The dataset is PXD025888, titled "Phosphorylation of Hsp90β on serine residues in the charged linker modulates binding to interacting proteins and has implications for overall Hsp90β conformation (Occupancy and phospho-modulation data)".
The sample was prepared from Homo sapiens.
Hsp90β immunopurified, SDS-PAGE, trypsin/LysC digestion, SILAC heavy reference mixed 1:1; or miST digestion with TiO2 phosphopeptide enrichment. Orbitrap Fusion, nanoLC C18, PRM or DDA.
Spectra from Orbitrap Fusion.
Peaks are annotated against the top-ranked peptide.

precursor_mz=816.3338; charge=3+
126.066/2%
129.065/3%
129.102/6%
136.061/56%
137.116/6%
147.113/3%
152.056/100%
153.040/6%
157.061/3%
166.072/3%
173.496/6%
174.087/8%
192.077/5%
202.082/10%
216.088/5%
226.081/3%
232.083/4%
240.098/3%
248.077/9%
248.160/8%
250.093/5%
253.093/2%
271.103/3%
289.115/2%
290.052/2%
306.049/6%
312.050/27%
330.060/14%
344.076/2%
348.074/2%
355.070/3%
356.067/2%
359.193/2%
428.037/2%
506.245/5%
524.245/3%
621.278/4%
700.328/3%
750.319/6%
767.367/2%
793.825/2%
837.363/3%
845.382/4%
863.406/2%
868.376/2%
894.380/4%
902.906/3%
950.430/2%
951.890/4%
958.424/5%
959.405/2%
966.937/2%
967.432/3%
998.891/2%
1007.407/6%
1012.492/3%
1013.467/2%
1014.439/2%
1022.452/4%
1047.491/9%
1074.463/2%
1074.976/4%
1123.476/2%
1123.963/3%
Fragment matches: 147.11 y1 +K, 248.16 y2 +T, 506.25 y4 +EE, 621.28 y5 +D, 750.32 y6 +E, 863.41 y7 +L, 950.43 y8 +S, 1047.49 y9 +P, 524.25 y9++, 793.83 y13++, 837.36 y14++ +S, 894.38 y15++ +N, 951.89 y16++ +D, 1123.48 y19++ +SQQ, 202.08 b2 +NS, 289.12 b3 +S, 129.10 y1-H2O, 359.19 y3-H2O, 845.38 y7-H2O, 902.91 y16-H3PO4++, 966.94 y17-H3PO4++, 1007.41 y17-NH3++, 1074.46 y19-H3PO4++, 271.10 b3-H2O, 174.09 a2, 967.43 y17-H3PO4++ isotope, 1074.98 y19-H3PO4++ isotope, 1123.96 y19++ isotope
Leading candidate: NSSQQDNSSRES(ph)PSLEDEETK
Reliability: 75%
Alternative assignments: NSSQQDNSS(ph)RESPSLEDEETK [15%]; NSSQQDNS(ph)SRESPSLEDEETK [10%]
The peaks do not settle the modification site.
Source protein: Remodeling and spacing factor 1 (RSF1, Q96T23)
Protein positions: 216-236
Precursor neutral mass: 2445.980 Da